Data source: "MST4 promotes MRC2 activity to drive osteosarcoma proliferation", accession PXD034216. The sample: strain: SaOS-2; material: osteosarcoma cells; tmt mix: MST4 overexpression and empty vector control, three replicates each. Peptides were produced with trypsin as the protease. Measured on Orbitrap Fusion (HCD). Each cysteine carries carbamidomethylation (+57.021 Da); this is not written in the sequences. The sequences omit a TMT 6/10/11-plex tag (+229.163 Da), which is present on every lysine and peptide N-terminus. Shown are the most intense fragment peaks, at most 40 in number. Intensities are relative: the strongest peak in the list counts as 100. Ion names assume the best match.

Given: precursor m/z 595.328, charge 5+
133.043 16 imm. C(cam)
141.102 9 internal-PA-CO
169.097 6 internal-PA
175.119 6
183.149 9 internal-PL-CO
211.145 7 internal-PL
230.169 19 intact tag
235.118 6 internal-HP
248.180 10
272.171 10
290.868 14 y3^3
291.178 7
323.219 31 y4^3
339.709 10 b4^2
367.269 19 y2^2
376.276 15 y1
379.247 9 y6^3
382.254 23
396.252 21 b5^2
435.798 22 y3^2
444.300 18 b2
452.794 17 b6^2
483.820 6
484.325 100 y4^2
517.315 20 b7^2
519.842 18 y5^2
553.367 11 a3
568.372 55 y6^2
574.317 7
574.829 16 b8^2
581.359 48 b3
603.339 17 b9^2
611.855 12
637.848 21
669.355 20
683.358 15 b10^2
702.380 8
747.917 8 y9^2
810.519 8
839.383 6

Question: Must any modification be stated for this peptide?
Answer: No, nothing to report.

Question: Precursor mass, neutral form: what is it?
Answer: 2971.604 Da, obtained as 5 × (m/z − 1.00728).

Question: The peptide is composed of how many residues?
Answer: 20 amino acid residues.

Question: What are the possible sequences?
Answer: TLHPLLEDGCIEDDPAPHKK
Confidence: high

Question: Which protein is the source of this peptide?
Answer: E3 ubiquitin-protein ligase RNF213 (RNF213, Q63HN8), residues 2859 to 2878.

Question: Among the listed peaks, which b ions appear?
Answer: b2, b3, b4, b5, b6, b7, b8, b9 and b10.

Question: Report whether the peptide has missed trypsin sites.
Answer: The number of missed sites is 1: after K19.

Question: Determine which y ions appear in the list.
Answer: y1, y2, y3, y4, y5, y6 and y9.